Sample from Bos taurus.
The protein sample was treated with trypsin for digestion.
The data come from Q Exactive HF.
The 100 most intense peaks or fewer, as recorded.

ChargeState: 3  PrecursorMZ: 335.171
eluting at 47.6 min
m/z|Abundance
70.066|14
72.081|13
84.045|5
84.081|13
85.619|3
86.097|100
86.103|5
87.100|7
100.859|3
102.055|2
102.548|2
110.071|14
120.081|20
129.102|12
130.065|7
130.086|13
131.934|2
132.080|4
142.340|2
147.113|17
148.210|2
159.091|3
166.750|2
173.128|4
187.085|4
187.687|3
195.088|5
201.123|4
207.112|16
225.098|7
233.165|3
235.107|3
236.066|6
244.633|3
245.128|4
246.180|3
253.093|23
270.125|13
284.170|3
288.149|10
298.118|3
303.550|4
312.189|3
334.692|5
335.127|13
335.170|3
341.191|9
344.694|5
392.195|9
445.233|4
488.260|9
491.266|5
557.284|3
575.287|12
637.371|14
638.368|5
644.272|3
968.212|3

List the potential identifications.
EWISFGHK, 0.85; EWLSFGHK, 0.10

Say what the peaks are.
y1 147.113 | y2 284.170 | y3 341.191 | y4 488.260 | y4^2 244.633 | y5 575.287 | y5^2 288.149 | y6^2 344.694 | y1-H2O 129.102 | y1-NH3 130.086 | y5-H2O 557.284 | b2-H2O 298.118 | a1 102.055 | precursor^3 335.170 | int. IS-CO 173.128 | int. GH 195.088 | int. IS 201.123 | int. SF-CO 207.112 | int. SF 235.107 | imm. E-H2O 84.045 | imm. K-NH3 84.081 | imm. L/I 86.097 | imm. H 110.071 | imm. F 120.081 | imm. W 159.091 | imm. L/I M+1 87.100

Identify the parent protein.
Myotubularin (MTM1, A6QLT4), residues 410 to 417; number of other genes with the same peptide: 1.